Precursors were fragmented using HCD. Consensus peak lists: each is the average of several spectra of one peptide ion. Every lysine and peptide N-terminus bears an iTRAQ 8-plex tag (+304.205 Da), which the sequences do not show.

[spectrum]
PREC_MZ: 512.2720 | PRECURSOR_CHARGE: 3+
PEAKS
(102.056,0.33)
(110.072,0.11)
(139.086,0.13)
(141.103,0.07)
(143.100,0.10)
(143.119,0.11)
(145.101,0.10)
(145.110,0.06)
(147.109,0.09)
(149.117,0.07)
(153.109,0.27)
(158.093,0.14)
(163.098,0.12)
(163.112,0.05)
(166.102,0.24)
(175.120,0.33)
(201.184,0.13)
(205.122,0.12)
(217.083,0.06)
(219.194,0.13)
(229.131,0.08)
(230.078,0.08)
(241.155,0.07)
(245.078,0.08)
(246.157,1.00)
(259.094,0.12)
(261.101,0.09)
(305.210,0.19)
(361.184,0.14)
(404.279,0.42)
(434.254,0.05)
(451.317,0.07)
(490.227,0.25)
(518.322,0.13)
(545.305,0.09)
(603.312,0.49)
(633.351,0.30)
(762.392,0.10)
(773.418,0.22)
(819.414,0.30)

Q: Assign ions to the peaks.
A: 102.056 [imm(E)], 158.093 [y1-NH3], 175.120 [y1], 217.083 [int DE-CO], 229.131 [y2-NH3], 230.078 [int ND], 245.078 [int DE], 246.157 [y2], 305.210 [tag ion], 361.184 [y3], 404.279 [b1], 490.227 [y4], 518.322 [b2], 603.312 [y5], 633.351 [b3], 762.392 [b4], 773.418 [y7], 819.414 [b5]

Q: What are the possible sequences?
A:
#1 VNDEGIIEDAR (almost certain)

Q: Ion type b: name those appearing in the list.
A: b1, b2, b3, b4 and b5.

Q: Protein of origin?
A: Iron-sulfur cluster assembly scaffold protein IscU (iscU, P0ACD4), residues 47 to 57.